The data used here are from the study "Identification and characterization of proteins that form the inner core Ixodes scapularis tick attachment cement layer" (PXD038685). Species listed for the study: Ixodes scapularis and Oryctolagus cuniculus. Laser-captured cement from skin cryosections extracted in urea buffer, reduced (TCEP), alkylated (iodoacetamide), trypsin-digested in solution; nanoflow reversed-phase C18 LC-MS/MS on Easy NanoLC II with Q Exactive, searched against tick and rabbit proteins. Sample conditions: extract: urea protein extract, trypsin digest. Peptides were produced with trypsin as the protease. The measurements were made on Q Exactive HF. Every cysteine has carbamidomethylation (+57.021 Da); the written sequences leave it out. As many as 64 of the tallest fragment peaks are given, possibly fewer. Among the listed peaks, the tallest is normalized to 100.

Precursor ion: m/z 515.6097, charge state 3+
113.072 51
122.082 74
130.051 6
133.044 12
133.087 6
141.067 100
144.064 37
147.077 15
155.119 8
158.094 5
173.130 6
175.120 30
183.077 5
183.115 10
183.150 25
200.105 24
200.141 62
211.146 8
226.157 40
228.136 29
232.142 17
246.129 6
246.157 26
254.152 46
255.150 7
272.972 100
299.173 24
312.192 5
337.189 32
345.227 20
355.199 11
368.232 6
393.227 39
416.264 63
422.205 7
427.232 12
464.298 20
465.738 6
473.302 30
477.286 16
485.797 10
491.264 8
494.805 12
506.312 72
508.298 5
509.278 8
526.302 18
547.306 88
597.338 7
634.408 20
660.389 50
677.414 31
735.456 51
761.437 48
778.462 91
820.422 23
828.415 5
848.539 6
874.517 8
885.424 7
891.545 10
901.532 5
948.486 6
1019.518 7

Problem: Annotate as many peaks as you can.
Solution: 175.120 (y(1)) | 232.142 (y(2)) | 345.227 (y(3)) | 416.264 (y(4)) | 547.306 (y(5)) | 660.389 (y(6)) | 820.422 (y(7)) | 948.486 (y(8)) | 1019.518 (y(9)) | 228.136 (b(2)) | 299.173 (b(3)) | 427.232 (b(4)) | 526.302 (b(5)) | 597.338 (b(6)) | 885.424 (b(8)) | 158.094 (y(1)-NH3) | 509.278 (b(5)-NH3) | 200.141 (a(2)) | 133.044 (imm(C(cam)))

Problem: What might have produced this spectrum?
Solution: NIAQVAQCLMAIGR 0.99